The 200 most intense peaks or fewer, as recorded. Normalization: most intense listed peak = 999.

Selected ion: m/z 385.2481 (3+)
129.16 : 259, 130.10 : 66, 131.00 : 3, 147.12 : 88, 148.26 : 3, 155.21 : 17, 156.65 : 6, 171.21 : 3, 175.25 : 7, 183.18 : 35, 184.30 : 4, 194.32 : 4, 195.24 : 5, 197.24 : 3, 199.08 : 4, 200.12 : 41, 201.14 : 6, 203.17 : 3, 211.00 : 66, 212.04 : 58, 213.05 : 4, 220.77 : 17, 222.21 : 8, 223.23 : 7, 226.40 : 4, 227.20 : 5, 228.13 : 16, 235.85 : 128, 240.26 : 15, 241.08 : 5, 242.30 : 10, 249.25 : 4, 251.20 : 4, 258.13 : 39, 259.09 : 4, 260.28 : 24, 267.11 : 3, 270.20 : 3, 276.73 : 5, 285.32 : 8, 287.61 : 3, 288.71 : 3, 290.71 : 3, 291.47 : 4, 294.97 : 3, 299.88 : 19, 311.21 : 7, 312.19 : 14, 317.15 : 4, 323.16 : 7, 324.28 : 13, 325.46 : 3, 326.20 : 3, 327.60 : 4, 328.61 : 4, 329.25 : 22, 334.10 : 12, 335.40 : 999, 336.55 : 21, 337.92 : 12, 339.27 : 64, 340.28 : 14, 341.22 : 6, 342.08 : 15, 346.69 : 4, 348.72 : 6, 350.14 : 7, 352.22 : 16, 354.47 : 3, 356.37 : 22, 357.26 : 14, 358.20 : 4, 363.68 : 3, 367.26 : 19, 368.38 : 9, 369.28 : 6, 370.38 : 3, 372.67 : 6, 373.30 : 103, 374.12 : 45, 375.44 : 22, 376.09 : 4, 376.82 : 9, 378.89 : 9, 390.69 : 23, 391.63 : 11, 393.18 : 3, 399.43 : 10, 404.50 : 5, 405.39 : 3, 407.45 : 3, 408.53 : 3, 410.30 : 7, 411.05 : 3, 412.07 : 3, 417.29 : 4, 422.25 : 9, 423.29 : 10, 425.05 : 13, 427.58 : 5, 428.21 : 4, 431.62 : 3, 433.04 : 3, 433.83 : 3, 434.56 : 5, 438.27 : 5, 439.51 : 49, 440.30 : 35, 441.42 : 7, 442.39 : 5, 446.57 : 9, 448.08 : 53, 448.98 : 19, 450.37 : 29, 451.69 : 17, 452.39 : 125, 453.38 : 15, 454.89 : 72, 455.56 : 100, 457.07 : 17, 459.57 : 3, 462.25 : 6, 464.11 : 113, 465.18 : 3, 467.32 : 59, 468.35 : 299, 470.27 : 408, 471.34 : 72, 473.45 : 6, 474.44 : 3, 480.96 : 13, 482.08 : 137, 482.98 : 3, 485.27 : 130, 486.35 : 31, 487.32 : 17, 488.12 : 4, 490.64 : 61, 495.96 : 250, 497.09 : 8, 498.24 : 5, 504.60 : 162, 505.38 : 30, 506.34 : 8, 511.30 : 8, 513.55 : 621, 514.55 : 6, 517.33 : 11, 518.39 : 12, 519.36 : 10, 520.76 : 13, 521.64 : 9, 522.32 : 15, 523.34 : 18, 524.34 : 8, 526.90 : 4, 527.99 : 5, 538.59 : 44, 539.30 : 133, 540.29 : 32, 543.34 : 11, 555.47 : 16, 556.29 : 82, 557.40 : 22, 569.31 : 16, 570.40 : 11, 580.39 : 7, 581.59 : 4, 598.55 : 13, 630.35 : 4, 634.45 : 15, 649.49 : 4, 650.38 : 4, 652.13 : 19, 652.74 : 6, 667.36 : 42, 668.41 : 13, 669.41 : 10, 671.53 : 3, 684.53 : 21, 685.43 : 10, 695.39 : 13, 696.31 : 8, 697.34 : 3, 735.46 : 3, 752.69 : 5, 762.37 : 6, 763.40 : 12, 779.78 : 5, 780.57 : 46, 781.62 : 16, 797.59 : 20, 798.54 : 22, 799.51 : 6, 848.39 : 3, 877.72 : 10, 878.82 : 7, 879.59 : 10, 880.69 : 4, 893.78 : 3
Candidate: KVQEAKPLIK
Confidence in the match: 0.99
PTMs: none | Theoretical neutral mass: 1152.7230 Da | Mass error: -0.5 ppm | Intensity explained: 58% | Bond coverage: 9 of 9 | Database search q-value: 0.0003
Assignments: 147.12 = y1, 260.28 = y2, 373.30 = y3, 470.27 = y4, 235.85 = y4++, 335.40 = y6++, 798.54 = y7, 464.11 = y8++, 513.55 = y9++, 485.27 = b4, 556.29 = b5, 684.53 = b6, 129.16 = y1-H2O, 452.39 = y4-H2O, 339.27 = b3-NH3, 467.32 = b4-H2O, 539.30 = b5-NH3, 667.36 = b6-NH3, 504.60 = b9++ or y9-H2O++, 453.38 = y4-H2O 13C, 471.34 = y4 13C, 486.35 = b4 13C, 540.29 = b5-NH3 13C, 557.40 = b5 13C, 668.41 = b6-NH3 13C, 685.43 = b6 13C, 799.51 = y7 13C

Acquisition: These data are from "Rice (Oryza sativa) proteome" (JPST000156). The biological source of the sample is Oryza sativa. The sample: material: undifferentiated cultured cells; extract: tryptic digest. Digestion: trypsin. The instrument used was LTQ Orbitrap. Fragments were measured at unit resolution, so match them within 0.5 m/z.